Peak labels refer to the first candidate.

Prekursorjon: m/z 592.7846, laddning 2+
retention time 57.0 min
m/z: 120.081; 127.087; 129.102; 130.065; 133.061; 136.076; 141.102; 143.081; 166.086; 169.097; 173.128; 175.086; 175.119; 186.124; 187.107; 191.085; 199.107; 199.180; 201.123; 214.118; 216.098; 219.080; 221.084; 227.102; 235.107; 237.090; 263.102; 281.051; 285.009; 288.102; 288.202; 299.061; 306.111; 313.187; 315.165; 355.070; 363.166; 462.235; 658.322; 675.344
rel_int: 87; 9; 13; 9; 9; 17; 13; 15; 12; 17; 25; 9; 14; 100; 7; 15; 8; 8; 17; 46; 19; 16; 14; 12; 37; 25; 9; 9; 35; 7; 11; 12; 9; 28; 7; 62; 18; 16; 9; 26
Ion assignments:
y2: 237.090
b2: 214.118
b3: 313.187
b6: 675.344
y2-H2O: 219.080
y3-H2O: 306.111
b6-NH3: 658.322
a2: 186.124
VS-H2O internal: 169.097
VS internal: 187.107
SQ internal: 216.098
VSQ internal: 315.165
SQF internal: 363.166
VSQF internal: 462.235
imm F: 120.081
Match: NVVSQFVSSMS
Confidence: 70%
Competing matches: something else 30%

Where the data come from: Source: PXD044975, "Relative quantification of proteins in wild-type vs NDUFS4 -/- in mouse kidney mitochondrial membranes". The analysed material came from Mus musculus. The digest was prepared with trypsin. MS instrument: Q Exactive HF | fragmentation: HCD.